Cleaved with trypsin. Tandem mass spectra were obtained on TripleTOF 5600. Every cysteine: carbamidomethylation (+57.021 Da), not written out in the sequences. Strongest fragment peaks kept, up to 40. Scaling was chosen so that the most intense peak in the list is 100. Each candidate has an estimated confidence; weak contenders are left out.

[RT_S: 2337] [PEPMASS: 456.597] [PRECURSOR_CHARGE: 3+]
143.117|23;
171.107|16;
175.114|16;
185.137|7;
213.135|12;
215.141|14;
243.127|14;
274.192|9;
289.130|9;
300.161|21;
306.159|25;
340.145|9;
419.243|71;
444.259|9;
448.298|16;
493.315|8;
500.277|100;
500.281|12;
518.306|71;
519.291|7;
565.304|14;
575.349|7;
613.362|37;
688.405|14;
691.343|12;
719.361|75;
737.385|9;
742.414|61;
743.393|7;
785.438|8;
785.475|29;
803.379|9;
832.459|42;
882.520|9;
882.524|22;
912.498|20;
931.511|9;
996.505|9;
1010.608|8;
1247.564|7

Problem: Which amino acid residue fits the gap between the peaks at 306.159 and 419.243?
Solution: The spacing comes out at 113.084. That corresponds to leucine or isoleucine (L/I), residue mass 113.084.

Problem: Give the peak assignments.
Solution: y2-NH3 289.130 | y2 306.159 | b3-H2O 340.145 | y3 419.243 | y4 518.306 | b5-H2O 565.304 | y6 688.405 | b7-H2O 719.361 | b7 737.385 | y7 785.475 | b8-H2O 832.459 | y8 882.524 | b9-H2O 931.511 | y9 1010.608

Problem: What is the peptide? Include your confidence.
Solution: EEVKPPGIVIMR - high

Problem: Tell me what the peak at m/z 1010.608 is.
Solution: What appears at m/z 1010.608 is y9, namely the last 9 residues (KPPGIVIMR), charge 1+.

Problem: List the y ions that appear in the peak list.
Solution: y2, y3, y4, y6, y7, y8 and y9.

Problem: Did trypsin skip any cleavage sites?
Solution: Zero missed sites.

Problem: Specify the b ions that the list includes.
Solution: b7.